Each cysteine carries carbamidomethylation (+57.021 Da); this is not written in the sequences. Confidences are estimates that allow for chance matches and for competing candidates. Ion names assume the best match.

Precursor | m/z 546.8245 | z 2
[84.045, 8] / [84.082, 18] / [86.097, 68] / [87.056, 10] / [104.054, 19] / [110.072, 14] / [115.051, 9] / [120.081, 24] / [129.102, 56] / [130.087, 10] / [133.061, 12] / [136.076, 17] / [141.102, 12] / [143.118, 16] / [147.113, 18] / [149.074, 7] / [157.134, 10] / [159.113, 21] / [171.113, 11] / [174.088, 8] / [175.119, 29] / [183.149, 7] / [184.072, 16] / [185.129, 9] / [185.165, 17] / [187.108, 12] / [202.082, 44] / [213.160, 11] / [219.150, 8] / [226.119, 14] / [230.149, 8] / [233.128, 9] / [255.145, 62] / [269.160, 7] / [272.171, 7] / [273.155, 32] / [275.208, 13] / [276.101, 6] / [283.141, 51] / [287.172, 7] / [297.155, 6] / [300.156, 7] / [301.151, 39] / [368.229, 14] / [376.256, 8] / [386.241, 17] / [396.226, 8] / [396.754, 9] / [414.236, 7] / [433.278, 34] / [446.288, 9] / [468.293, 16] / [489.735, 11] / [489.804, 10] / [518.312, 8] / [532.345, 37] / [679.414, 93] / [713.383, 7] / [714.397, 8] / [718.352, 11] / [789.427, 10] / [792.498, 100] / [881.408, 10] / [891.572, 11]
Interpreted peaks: 147.113 is y1 | 275.208 is y2 | 376.256 is y3 | 433.278 is y4 | 532.345 is y5 | 679.414 is y6 | 792.498 is y7 | 396.754 is y7++ | 891.572 is y8 | 446.288 is y8++ | 489.804 is y9++ | 518.312 is y10++ | 115.051 is b2 | 202.082 is b3 | 301.151 is b4 | 414.236 is b5 | 129.102 is y1-H2O | 130.087 is y1-NH3 | 184.072 is b3-H2O | 283.141 is b4-H2O | 396.226 is b5-H2O | 87.056 is a2 | 174.088 is a3 | 273.155 is a4 | 386.241 is a5 | 159.113 is internal-SV-CO | 185.165 is internal-VL-CO | 187.108 is internal-SV | 213.160 is internal-VL | 230.149 is internal-TK | 269.160 is internal-GTK-H2O | 287.172 is internal-GTK | 84.082 is imm K-NH3 | 86.097 is imm L/I | 120.081 is imm F
Peptide: GGSVLFVGTKK 99%
Modifications: none
Formula: C50H85N13O14
Cleavages seen: 10 of 10
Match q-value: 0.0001
From protein: Small ribosomal subunit protein uS2 (rpsB, Q1D1H9)
Species: Myxococcus xanthus
Observed mass: 1091.634 Da

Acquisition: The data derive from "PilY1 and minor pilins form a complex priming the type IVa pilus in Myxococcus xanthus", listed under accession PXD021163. Source organism: Myxococcus xanthus DK 1622. The sample: strain: DK1622 derivative. Protein cleavage by trypsin. The instrument in this experiment was Q Exactive.